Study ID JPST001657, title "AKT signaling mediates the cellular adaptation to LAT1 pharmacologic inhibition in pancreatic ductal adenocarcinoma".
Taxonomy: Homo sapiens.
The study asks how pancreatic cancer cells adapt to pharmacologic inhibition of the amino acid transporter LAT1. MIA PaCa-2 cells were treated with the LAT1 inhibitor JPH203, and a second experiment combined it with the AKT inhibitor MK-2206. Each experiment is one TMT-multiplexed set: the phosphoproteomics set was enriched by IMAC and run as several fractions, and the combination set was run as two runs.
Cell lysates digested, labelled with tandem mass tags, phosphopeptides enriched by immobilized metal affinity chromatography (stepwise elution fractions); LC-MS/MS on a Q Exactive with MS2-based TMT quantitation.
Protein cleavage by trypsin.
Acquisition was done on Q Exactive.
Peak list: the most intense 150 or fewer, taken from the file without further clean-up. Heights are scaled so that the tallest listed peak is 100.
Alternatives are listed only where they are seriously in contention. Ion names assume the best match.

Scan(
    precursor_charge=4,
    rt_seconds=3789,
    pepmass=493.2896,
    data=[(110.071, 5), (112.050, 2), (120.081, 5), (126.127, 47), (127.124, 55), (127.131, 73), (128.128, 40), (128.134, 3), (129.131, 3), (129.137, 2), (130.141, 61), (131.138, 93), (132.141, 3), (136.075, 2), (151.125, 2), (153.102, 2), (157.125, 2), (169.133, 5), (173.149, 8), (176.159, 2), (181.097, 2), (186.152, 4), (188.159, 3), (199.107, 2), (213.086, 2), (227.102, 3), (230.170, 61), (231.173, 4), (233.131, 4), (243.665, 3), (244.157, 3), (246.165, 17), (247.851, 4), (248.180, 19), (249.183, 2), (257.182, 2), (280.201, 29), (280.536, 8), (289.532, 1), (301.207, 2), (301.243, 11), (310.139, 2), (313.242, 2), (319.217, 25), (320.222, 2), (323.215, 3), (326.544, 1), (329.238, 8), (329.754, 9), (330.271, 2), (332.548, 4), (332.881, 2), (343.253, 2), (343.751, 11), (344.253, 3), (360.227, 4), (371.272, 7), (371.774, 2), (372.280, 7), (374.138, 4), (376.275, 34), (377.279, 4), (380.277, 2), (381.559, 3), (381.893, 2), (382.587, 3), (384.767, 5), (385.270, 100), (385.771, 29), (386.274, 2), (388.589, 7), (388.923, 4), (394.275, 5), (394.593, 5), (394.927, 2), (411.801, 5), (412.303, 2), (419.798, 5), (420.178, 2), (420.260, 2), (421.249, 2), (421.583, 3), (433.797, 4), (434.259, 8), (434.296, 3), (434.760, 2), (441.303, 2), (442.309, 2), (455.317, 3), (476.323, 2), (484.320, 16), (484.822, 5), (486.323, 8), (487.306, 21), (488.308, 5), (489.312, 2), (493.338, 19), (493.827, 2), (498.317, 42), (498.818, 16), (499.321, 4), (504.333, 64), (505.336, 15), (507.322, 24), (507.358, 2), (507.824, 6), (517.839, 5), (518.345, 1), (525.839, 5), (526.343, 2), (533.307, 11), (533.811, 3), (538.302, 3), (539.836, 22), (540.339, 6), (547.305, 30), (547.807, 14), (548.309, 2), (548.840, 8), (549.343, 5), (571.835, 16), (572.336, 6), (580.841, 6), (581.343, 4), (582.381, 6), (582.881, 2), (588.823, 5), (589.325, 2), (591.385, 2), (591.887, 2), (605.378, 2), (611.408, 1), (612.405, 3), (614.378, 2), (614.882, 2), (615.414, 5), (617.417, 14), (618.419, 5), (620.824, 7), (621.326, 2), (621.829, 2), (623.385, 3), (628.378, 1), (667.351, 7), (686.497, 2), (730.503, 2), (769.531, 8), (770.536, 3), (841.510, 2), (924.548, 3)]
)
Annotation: 126.13 -> reporter ion, 127.12 -> reporter ion, 127.13 -> reporter ion, 128.13 -> reporter ion, 128.13 -> reporter ion, 129.13 -> reporter ion, 129.14 -> reporter ion, 130.14 -> reporter ion, 131.14 -> reporter ion, 132.14 -> reporter ion isotope, 199.11 -> int. PE-CO, 227.10 -> int. PE, 230.17 -> cleaved tag, 231.17 -> cleaved tag isotope, 244.16 -> y2-NH3++, 301.24 -> a1, 329.24 -> b1, 343.75 -> b2++, 344.25 -> b2++ isotope, 374.14 -> int. PEM[Oxidation], 376.28 -> y1, 377.28 -> y1 isotope, 385.27 -> b3-H3PO4++, 385.77 -> b3-H3PO4++ isotope, 386.27 -> b3-H3PO4++ 2nd isotope, 433.80 -> b4-H3PO4++, 434.26 -> b3++, 434.30 -> b4-H3PO4++ isotope, 434.76 -> b3++ isotope, 486.32 -> y2-H2O, 487.31 -> y2-NH3, 488.31 -> y2-NH3 isotope, 489.31 -> y2-NH3 2nd isotope, 498.32 -> b5-H3PO4++, 498.82 -> b5-H3PO4++ isotope, 499.32 -> b5-H3PO4++ 2nd isotope, 504.33 -> y2, 505.34 -> y2 isotope, 538.30 -> b5-H2O++, 547.31 -> b5++, 547.81 -> b5++ isotope, 548.31 -> b5++ 2nd isotope, 571.84 -> b6-H3PO4++, 572.34 -> b6-H3PO4++ isotope, 617.42 -> y3, 618.42 -> y3 isotope, 620.82 -> b6++, 621.33 -> b6++ isotope, 621.83 -> b6++ 2nd isotope, 628.38 -> b7-H3PO4++, 686.50 -> b2, 730.50 -> y4, 769.53 -> b3-H3PO4, 770.54 -> b3-H3PO4 isotope
Candidate peptides:
1. [TMT6plex]-VK[TMT6plex]T[Phospho]PEM[Oxidation]IIQK[TMT6plex] [0.99]
Modified residues: a TMT 6/10/11-plex tag on the N-terminus, a TMT 6/10/11-plex tag on K2, phosphorylation on T3, oxidation on M6 and a TMT 6/10/11-plex tag on K10
Elemental formula: C77[13C]12H156N16[15N]3O25PS
Calculated monoisotopic mass: 1969.1292 Da
Mass error: +0.1 ppm
Intensity explained: 67%
Bond coverage: 8 of 9
Protein match: Neuroblast differentiation-associated protein AHNAK (AHNAK, Q09666)
Observed mass: 1969.129 Da
Residues whose order the peaks leave open: P4-E5